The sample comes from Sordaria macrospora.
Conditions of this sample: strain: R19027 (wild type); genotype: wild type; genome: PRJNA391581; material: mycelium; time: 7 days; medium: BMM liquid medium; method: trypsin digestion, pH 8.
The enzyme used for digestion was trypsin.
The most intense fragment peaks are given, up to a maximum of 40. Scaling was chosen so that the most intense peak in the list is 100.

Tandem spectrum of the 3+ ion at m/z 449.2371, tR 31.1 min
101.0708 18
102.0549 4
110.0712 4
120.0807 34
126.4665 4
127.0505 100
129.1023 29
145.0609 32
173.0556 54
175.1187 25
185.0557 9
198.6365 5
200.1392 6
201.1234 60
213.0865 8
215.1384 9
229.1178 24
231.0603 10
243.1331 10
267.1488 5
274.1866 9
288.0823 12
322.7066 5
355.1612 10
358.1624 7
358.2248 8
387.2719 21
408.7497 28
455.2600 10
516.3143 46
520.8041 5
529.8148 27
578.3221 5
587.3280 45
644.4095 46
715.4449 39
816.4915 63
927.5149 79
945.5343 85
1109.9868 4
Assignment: GDDLETAKEIVR
Est. probability: 0.99
Modified residues: none | Monoisotopic mass: 1344.6885 Da | Precursor error: +0.7 ppm | Cleavages seen: 10 of 11 | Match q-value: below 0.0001 | Taxon: Sordaria macrospora | Residues whose order the peaks leave open: G1-D2
Peak annotations:
175.12	y1
274.19	y2
387.27	y3
516.31	y4
644.41	y5
322.71	y5^2
715.44	y6
358.22	y6^2
816.49	y7
408.75	y7^2
945.53	y8
529.81	y9^2
587.33	y10^2
173.06	b2
288.08	b3
927.51	y8-18
520.80	y9-18^2
578.32	y10-18^2
145.06	a2
200.14	internal AK
201.12	internal DL-28
215.14	internal LE-28
229.12	internal DL
231.06	internal DD
243.13	internal LE
358.16	internal DLE
102.05	Imm-E